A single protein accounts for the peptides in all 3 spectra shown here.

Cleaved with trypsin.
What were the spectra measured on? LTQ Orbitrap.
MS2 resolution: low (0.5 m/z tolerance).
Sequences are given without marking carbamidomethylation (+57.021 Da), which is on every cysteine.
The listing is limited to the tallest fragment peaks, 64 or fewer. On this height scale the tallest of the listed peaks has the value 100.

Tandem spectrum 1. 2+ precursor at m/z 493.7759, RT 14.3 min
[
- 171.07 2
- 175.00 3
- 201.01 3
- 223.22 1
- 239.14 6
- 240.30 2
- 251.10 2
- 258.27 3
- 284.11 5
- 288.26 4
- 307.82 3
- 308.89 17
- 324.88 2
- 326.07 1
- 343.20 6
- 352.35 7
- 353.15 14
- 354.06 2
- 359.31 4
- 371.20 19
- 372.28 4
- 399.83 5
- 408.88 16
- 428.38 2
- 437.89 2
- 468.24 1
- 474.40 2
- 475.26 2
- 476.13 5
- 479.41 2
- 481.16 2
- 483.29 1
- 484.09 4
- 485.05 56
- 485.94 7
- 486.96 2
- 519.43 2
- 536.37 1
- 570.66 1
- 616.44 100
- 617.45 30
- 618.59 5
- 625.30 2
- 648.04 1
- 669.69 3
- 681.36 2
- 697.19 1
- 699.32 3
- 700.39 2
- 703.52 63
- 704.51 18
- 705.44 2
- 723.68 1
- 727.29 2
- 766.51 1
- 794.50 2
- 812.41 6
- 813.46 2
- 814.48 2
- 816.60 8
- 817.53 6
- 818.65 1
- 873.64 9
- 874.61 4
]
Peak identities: 175.00 y1, 288.26 y2, 359.31 y3, 616.44 y5, 308.89 y5^2, 703.52 y6, 352.35 y6^2, 816.60 y7, 408.88 y7^2, 873.64 y8, 171.07 b2, 284.11 b3, 371.20 b4, 699.32 b7, 812.41 b8, 353.15 b4-H2O, 485.05 precursor-H2O^2, 354.06 b4-H2O+i, 372.28 b4+i, 617.45 y5+i, 700.39 b7+i, 704.51 y6+i, 813.46 b8+i, 874.61 y8+i
Putative peptide: LGLSPCAIR [99%]

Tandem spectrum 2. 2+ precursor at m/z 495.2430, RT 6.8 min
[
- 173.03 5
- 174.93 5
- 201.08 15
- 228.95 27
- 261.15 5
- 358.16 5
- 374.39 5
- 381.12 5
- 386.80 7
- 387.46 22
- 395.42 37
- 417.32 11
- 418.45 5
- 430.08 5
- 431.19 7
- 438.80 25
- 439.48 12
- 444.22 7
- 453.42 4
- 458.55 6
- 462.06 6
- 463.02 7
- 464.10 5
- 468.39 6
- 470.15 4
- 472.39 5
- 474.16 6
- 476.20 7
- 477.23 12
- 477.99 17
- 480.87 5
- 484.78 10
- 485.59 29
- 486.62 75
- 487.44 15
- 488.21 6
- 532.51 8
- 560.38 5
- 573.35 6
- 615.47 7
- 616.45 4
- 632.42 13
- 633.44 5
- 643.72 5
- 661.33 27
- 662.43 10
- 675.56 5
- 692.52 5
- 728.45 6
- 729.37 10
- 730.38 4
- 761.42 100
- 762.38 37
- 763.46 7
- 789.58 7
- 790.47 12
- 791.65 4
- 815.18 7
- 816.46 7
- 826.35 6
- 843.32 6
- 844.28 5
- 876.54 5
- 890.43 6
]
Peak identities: 261.15 y2, 374.39 y3, 632.42 y5, 761.42 y6, 890.43 y7, 228.95 b2, 358.16 b3, 729.37 b6, 843.32 b7, 826.35 b7-NH3, 201.08 a2, 486.62 precursor-H2O^2, 633.44 y5+i, 730.38 b6+i, 762.38 y6+i
Putative peptide: VEEEELNK [99%]

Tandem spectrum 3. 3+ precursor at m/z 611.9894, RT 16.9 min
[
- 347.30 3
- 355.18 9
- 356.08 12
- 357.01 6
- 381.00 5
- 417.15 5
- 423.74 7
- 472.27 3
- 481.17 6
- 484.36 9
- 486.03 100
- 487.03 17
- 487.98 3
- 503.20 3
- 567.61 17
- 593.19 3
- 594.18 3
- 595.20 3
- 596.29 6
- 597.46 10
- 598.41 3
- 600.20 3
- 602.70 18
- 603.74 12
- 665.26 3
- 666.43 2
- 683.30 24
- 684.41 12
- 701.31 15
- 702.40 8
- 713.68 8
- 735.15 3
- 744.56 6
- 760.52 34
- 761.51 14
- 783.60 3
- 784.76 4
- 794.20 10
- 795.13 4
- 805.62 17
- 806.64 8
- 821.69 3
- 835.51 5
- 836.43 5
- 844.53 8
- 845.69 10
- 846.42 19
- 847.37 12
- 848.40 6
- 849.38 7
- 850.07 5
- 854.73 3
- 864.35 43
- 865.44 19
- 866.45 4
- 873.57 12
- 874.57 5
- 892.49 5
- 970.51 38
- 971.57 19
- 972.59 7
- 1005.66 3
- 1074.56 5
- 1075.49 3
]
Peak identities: 347.30 y3, 484.36 y4, 597.46 y5, 760.52 y6, 873.57 y7, 970.51 y8, 486.03 y8^2, 567.61 y9^2, 805.62 y13^2, 701.31 b6, 864.35 b7, 1074.56 b9, 744.56 b12^2, 794.20 b13^2, 844.53 b14^2, 596.29 b5-H2O, 683.30 b6-H2O, 846.42 b7-H2O, 598.41 y5+i, 684.41 b6-H2O+i, 702.40 b6+i, 761.51 y6+i, 847.37 b7-H2O+i, 865.44 b7+i, 874.57 y7+i, 971.57 y8+i, 1075.49 b9+i
Putative peptide: HSEFISYPIYLHVTK [99%]

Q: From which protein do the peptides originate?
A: Heat shock protein 90 (LEL_10053, A0A168ATP8, Akanthomyces lecanii).

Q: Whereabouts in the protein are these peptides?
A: HSEFISYPIYLHVTK (196-210), VEEEELNK (257-264), LGLSPCAIR (563-571).

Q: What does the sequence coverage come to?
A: Coverage 5% (32/700 residues).